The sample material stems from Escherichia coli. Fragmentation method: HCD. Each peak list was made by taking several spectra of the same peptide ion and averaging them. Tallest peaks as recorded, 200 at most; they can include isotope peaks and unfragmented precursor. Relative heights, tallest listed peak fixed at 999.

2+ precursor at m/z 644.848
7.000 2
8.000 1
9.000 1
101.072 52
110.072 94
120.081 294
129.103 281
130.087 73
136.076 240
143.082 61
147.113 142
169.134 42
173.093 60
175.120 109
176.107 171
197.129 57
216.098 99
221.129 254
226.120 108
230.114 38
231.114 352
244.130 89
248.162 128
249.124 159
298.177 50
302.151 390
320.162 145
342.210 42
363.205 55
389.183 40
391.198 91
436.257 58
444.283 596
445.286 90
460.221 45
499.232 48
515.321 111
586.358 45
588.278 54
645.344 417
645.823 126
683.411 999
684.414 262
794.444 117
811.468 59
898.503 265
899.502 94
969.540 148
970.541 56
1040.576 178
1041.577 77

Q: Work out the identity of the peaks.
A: y1 +K (147.11) | y2 +T (248.16) | y4 +PV (444.28) | y5 +A (515.32) | y6 +A (586.36) | y7 +P (683.41) | y7^2+ (342.21) | y8 +Q (811.47) | y9 +S (898.50) | y10 +A (969.54) | y11 +A (1040.58) | b2 +FT (249.12) | b3 +A (320.16) | b4 +A (391.20) | y1-H2O (129.10) | y1-NH3 (130.09) | y8-NH3 (794.44) | b2-H2O (231.11) | b3-H2O (302.15) | b5-H2O (460.22) | b6-H2O (588.28) | a2 (221.13) | a4 (363.21) | int AA (143.08) | int PV-CO (169.13) | int TA (173.09) | int PV (197.13) | int SQ (216.10) | int QP (226.12) | int AAS (230.11) | int TAA (244.13) | int PVT (298.18) | int PAAPV (436.26) | imm. Q (101.07) | imm. F (120.08) | y4 M+1 (445.29) | y7 M+1 (684.41) | y9 M+1 (899.50) | y10 M+1 (970.54) | y11 M+1 (1041.58)

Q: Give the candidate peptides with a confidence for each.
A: FTAASQPAAPVTK - very strong, 99%

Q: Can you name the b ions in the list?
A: b2, b3 and b4.

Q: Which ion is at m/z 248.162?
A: m/z 248.162 corresponds to y2, i.e. the last 2 residues (TK), charge 1+.

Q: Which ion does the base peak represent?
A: m/z 683.411 = y7; the last 7 residues (PAAPVTK), charge 1+.